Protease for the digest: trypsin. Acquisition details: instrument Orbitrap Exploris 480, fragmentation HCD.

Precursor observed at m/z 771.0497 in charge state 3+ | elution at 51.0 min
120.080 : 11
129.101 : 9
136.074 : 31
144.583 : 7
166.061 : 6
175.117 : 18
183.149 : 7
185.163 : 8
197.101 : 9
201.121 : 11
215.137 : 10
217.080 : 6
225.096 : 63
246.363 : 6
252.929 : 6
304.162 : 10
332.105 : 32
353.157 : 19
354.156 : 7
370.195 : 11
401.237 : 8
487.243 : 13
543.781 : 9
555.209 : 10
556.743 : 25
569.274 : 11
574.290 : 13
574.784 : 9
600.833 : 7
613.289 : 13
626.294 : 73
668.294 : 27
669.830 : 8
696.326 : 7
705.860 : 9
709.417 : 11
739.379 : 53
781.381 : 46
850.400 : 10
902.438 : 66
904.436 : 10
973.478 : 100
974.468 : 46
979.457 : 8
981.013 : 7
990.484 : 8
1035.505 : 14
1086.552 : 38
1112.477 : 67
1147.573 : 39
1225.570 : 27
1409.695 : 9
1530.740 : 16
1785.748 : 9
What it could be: {"SHQSDLISEDILAYLGQHER": "very high"}
Modifications: none; Monoisotopic mass: 2310.1240 Da; Share of listed intensity explained: 77%; Backbone bonds with an ion: 14 of 19; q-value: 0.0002; Measured neutral mass: 2310.127 Da; Residues whose order the peaks leave open: S1-H2, S4-D5, S8-D10, Q17-H18
Peak identities: y8 at 973.478, y5 at 626.294, b10 at 1112.477, y7 at 902.438, b2 at 225.096, y6 at 739.379, b7 at 781.381, y9 at 1086.552, internal SED at 332.105, imm. Y at 136.074, b11 at 1225.570, b6 at 668.294, b10^2 at 556.743, b3 at 353.157, y1 at 175.117, y13 at 1530.740, y18-17^2 at 1035.505, b11^2 at 613.289, y8^2 at 487.243, internal IS at 201.121, y4 at 569.274, y6^2 at 370.195, b5 at 555.209, y2 at 304.162, b8-18 at 850.400, y9^2 at 543.781, b13 at 1409.695, a2 at 197.101, b12^2 at 669.830, b9-18 at 979.457, b13-18^2 at 696.326, internal SE at 217.080